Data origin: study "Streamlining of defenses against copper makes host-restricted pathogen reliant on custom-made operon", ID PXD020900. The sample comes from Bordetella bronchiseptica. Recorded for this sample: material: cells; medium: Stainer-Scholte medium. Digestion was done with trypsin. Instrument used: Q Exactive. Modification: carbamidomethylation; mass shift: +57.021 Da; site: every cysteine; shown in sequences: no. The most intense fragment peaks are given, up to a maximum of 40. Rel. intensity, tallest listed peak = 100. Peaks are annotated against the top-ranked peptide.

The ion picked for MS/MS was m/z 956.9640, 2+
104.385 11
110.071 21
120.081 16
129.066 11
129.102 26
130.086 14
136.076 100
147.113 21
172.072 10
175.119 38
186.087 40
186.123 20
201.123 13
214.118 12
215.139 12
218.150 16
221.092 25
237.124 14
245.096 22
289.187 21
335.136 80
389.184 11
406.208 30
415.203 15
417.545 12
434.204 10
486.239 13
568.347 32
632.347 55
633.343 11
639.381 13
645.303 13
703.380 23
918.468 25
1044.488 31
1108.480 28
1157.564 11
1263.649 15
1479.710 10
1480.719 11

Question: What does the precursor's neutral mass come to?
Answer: Applying (m/z − 1.00728) × 2 yields 1911.913 Da.

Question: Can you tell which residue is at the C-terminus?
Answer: Lysine, written K.

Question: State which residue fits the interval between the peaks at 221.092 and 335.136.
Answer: The two peaks differ by 114.044; this matches asparagine (N), residue mass 114.043.

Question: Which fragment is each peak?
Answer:
ion	m/z
y1 +K	147.113
y2 +A	218.150
y3 +A	289.187
y6 +PM(ox)V	632.347
y7 +A	703.380
y9 +SQ	918.468
y12 +MTL	1263.649
y14 +TD	1479.710
b2 +YG	221.092
b3 +N	335.136
b4 +V	434.204
y1-H2O	129.102
y1-NH3	130.086
y2-NH3	201.123
y6-CH4SO	568.347
y7-CH4SO	639.381
a4	406.208
int. GN	172.072
int. NV-CO	186.123
int. NV	214.118
int. TL	215.139
int. PM(ox)	245.096
int. M(ox)VAA	389.184
int. APM(ox)V	415.203
int. PM(ox)VAA	486.239
Imm-Y	136.076
y14 iso1	1480.719

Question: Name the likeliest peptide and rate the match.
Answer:
  YGNVTDMTLSQAPM(ox)VAAK 99%

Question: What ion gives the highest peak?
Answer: At m/z 136.076: Imm-Y, corresponding to the immonium ion of tyrosine.

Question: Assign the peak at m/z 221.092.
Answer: The ion observed at m/z 221.092 is b2. It represents the first 2 residues (YG), charge 1+.

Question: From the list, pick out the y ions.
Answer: y1, y2, y3, y6, y7, y9, y12 and y14.

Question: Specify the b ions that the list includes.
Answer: b2, b3 and b4.